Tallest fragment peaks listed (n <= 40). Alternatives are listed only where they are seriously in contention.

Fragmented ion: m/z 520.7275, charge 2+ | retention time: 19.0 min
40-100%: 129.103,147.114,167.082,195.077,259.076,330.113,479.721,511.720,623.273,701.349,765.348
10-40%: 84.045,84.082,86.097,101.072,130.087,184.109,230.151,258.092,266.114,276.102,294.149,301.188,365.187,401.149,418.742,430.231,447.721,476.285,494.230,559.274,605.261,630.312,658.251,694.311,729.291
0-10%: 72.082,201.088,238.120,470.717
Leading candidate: QM(ox)AAEEAM(ox)K
Confidence: 99%
Modifications: oxidation on M2 and oxidation on M8; Calculated mass: 1039.4314 Da; Intensity explained: 69%; Cleavages seen: 7 of 8; Protein: Double-stranded RNA-specific adenosine deaminase (ADAR, P55265); Species: Homo sapiens; Measured neutral mass: 1039.440 Da
Labelled peaks: 84.045 immonium E-H2O; 84.082 immonium K-NH3; 101.072 a1+; 129.103 y1-H2O+; 130.087 y1-NH3+; 147.114 y1+; 201.088 int(AE); 230.151 y2-CH4SO+; 258.092 b2-H2O+; 259.076 b2-NH3+; 276.102 b2+; 294.149 y2+; 301.188 y3-CH4SO+; 330.113 b3-NH3+; 365.187 y3+; 401.149 b4-NH3+; 430.231 y4-CH4SO+; 494.230 y4+; 511.720 precursor-H2O++; 559.274 y5-CH4SO+; 605.261 y5-H2O+; 623.273 y5+; 630.312 y6-CH4SO+; 658.251 b6-H2O+; 694.311 y6+; 701.349 y7-CH4SO+; 729.291 b7-H2O+; 765.348 y7+

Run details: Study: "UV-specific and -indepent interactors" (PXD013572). The sample comes from Homo sapiens. Sample conditions: strain: U2OS Flp-In/T-REx; material: cells, chromatin-enriched fraction; treatment: UV-C irradiation; dose: 20 J/m2; time: 1 h after UV; medium: DMEM with 10% fetal bovine serum. Digestion of the proteins employed trypsin. The fragmentation method was HCD, and the measurements were made on Q Exactive.